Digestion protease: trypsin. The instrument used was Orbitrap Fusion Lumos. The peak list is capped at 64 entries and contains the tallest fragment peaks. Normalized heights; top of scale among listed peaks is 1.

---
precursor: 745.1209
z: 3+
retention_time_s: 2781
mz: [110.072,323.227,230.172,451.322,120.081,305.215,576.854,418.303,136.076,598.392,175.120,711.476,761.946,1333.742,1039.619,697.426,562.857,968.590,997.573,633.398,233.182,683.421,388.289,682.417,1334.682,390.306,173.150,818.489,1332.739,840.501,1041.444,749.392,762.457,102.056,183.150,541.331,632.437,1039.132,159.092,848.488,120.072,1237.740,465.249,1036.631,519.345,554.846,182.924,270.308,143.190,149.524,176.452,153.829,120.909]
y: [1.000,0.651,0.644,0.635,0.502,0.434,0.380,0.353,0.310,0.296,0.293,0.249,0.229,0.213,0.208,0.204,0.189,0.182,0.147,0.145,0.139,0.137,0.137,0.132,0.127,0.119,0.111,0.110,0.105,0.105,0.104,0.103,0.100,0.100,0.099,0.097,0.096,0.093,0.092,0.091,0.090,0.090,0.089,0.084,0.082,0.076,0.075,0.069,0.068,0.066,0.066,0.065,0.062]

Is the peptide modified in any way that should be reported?
Yes, it has a TMTpro tag on the N-terminus, a TMTpro tag on K3 and a TMTpro tag on K11.

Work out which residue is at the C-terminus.
K, lysine.

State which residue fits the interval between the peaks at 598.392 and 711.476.
For a gap of 113.084, the match is leucine or isoleucine (L/I), with residue mass 113.084.

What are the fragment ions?
102.056 is E immonium; 120.081 is F immonium; 305.215 is cleaved tag; 390.306 is a1; 418.303 is b1; 451.322 is y1; 598.392 is y2; 633.398 is b6++; 697.426 is b7++; 711.476 is y3; 761.946 is b8++; 818.489 is b9++; 968.590 is y5; 1039.619 is y6

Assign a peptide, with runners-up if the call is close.
(tmtpro)-ISK(tmtpro)QEAQELFK(tmtpro) [0.99]

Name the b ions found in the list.
b1, b6, b7, b8 and b9.

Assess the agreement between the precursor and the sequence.
The calculated value is m/z 745.1173, and the resulting error is +4.9 ppm.

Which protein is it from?
Crooked neck-like protein 1 (Crnkl1, P63154), residues 282 to 292.

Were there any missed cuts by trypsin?
Yes, 1; the enzyme did not cut after K3.